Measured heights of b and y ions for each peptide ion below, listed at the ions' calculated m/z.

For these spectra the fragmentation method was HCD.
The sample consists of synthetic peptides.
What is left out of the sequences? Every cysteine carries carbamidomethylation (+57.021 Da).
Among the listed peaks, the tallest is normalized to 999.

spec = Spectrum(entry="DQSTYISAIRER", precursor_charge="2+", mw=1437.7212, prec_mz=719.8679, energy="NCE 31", msms=[(175.119,110,"y1"),(244.093,120,"b2"),(304.162,20,"y2"),(331.125,20,"b3"),(504.285,40,"y8²⁺"),(554.809,30,"y9²⁺"),(598.325,90,"y10²⁺"),(644.384,10,"y5"),(662.354,999,"y11²⁺"),(708.320,10,"b6"),(731.416,80,"y6"),(844.500,40,"y7"),(1007.563,50,"y8"),(1108.611,20,"y9"),(1135.574,20,"b10"),(1195.643,30,"y10"),(1264.617,60,"b11")])

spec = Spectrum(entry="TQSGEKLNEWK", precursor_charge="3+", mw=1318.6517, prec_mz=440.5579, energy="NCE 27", msms=[(147.113,80,"y1"),(230.114,200,"b2"),(317.146,10,"b3"),(333.192,180,"y2"),(409.232,40,"y6²⁺"),(462.235,20,"y3"),(473.753,20,"y7²⁺"),(502.264,130,"y8²⁺"),(545.780,999,"y9²⁺"),(576.278,90,"y4"),(609.809,60,"y10²⁺"),(689.362,90,"y5"),(817.457,40,"y6")])

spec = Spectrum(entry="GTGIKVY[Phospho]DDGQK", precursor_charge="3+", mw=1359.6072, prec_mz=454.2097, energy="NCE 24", msms=[(147.113,30,"y1"),(159.076,120,"b2"),(332.193,40,"y3"),(447.220,30,"y4"),(452.676,20,"y7²⁺"),(516.724,190,"y8²⁺"),(562.247,20,"y5"),(573.266,80,"y9²⁺"),(601.776,999,"y10²⁺"),(805.276,40,"y6"),(904.345,40,"y7")])

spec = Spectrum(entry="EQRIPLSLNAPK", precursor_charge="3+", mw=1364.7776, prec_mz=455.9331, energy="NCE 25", msms=[(147.113,20,"y1"),(244.166,180,"y2"),(264.150,80,"b4²⁺"),(271.668,20,"y5²⁺"),(312.677,220,"b5²⁺"),(315.184,30,"y6²⁺"),(315.203,60,"y3"),(369.219,40,"b6²⁺"),(412.735,20,"b7²⁺"),(414.210,60,"b3"),(420.253,160,"y8²⁺"),(429.246,210,"y4"),(527.294,180,"b4"),(542.330,180,"y5"),(554.846,90,"y10²⁺"),(618.875,50,"y11²⁺"),(629.362,999,"y6"),(737.430,30,"b6"),(742.446,130,"y7"),(824.462,20,"b7"),(839.499,130,"y8")])

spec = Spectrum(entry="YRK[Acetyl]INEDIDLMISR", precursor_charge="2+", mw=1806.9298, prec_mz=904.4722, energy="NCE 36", msms=[(175.119,370,"y1"),(262.151,120,"y2"),(320.172,150,"b2"),(375.235,70,"y3"),(481.241,80,"b7²⁺"),(490.277,30,"b3"),(506.276,100,"y4"),(595.296,240,"b9²⁺"),(603.361,90,"b4"),(619.360,999,"y5"),(734.387,70,"y6"),(846.447,80,"b6"),(847.471,400,"y7"),(961.474,539,"b7"),(962.498,250,"y8"),(1091.540,110,"y9"),(1189.585,859,"b9"),(1205.583,330,"y10"),(1302.669,150,"b10"),(1318.667,170,"y11"),(1433.709,130,"b11"),(1488.773,120,"y12")])